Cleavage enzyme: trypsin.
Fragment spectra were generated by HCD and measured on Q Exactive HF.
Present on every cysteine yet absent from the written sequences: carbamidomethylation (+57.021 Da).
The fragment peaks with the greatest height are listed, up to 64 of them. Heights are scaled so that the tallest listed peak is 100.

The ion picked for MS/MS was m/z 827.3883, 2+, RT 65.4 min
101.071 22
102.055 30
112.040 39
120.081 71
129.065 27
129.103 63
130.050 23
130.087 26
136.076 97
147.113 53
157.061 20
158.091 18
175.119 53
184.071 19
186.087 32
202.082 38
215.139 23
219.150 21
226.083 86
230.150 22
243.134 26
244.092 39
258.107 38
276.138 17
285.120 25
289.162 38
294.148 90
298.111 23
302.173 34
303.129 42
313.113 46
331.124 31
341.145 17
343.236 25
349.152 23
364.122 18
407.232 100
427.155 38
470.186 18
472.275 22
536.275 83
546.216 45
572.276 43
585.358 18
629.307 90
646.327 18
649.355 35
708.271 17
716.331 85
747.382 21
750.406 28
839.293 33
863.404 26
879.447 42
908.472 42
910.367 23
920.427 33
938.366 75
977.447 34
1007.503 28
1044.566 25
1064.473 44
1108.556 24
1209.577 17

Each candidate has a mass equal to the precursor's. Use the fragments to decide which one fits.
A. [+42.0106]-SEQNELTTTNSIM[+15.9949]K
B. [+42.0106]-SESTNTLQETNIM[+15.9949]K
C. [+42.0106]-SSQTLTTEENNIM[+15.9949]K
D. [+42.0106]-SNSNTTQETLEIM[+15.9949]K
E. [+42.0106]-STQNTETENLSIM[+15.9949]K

Answer: D ([+42.0106]-SNSNTTQETLEIM[+15.9949]K).

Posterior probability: 99%
Fragment annotation: imm(Q) (101.071), a(1) (102.055), y(1)-18 (129.103), b(1) (130.050), y(1)-17 (130.087), y(1) (147.113), b(2)-18 (226.083), y(2)-64 (230.150), b(2) (244.092), y(2)-18 (276.138), y(2) (294.148), a(3) (303.129), b(3)-18 (313.113), b(3) (331.124), y(3)-64 (343.236), y(3) (407.232), b(4)-18 (427.155), y(4)-64 (472.275), y(4) (536.275), b(5) (546.216), y(5)-64 (585.358), y(5) (649.355), y(6) (750.406), y(7) (879.447), y(8) (1007.503), y(9) (1108.556)